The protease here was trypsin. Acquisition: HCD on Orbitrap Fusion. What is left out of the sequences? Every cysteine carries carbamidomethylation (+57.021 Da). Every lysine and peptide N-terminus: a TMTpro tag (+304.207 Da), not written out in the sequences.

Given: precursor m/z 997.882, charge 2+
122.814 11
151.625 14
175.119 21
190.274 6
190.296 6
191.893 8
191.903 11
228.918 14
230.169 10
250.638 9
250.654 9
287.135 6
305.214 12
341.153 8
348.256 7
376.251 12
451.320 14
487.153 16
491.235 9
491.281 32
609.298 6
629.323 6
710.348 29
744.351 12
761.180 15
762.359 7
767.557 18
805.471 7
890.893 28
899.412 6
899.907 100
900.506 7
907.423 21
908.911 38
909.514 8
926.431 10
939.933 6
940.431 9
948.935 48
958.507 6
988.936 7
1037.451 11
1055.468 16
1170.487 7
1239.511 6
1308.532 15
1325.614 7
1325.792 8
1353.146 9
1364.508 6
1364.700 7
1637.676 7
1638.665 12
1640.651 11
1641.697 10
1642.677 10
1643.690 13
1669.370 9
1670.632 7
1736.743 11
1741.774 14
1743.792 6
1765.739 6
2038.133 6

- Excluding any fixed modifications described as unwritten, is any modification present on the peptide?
  Yes, namely phosphorylation on S3 and phosphorylation on S4.

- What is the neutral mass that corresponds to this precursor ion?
  Take the m/z, subtract 1.00728, multiply what remains by 2, and you get 1993.749 Da.

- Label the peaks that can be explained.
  {"y1+": 175.119, "y2-NH3+": 287.135, "intact tag": 305.214, "a1+": 348.256, "b1+": 376.251, "b2+": 491.281, "y5+": 609.298, "y6+": 710.348, "y8+": 926.431, "y9-H2O+": 1037.451, "y9+": 1055.468, "y10+": 1170.487, "y11-H3PO4+": 1239.511}

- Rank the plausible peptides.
  ADS(+79.97)S(+79.97)DETDTSFAER
Estimated probability: 98%

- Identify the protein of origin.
  Erythrocyte membrane protein band 4.1 like 1 (Epb41l1, E9PV14), residues 735 to 748.

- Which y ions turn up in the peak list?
  y1, y5, y6, y8, y9 and y10.

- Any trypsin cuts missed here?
  None.

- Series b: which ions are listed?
  b1 and b2.